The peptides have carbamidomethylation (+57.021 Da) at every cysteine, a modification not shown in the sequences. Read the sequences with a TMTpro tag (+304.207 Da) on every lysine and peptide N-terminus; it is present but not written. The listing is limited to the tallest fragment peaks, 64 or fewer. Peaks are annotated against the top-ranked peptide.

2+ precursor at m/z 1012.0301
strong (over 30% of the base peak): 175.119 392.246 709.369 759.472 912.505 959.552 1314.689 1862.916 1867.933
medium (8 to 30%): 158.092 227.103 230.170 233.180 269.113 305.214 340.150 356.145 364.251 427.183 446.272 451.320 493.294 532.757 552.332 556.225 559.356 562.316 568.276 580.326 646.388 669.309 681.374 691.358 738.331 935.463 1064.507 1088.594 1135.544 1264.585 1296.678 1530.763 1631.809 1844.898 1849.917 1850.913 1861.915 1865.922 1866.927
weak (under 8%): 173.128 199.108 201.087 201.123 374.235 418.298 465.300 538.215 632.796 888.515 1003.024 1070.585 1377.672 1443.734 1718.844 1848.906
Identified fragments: 1314.689 is y12; 709.369 is b4; 759.472 is y7; 959.552 is y9; 392.246 is b1; 175.119 is y1; 305.214 is whole tag; 356.145 is int. EPE; 1088.594 is y10; 681.374 is a4; 580.326 is b3; 493.294 is b2; 227.103 is int. EP; 1631.809 is y15; 556.225 is int. PEEAE; 1064.507 is b7; 427.183 is int. PEEA; 691.358 is b4-H2O; 1530.763 is y14; 646.388 is y6; 1264.585 is b9; 364.251 is a1; 562.316 is b3-H2O; 446.272 is y4; 1135.544 is b8; 935.463 is b6; 552.332 is a3; 559.356 is y5; 158.092 is y1-NH3; 669.309 is int. PEEAEL; 1296.678 is y12-H2O; 201.123 is int. LS; 888.515 is y8; 1443.734 is y13; 173.128 is int. LS-CO; 1070.585 is y10-H2O; 1003.024 is parent-H2O++; 201.087 is int. EA; 465.300 is a2; 1377.672 is b10; 199.108 is int. EP-CO
Proposed peptide: STSEPEEAELSLSLAR
Probability: 99%
Mods: only the fixed ones
Chemical formula: C79[13C]7H144N20[15N]2O33
Calculated mass: 2022.0442 Da
Precursor mass error: +0.7 ppm
Share of listed intensity explained: 68%
Cleavages seen: 12 of 15
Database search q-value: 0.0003
Taxon: Rattus norvegicus
Order not shown by the fragments: P5-E6, S13-A15

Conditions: The sample derives from Rattus norvegicus. Sample conditions: material: whole brain. Cleaved with trypsin. The measurements used Orbitrap Fusion as the mass spectrometer and HCD for fragmentation.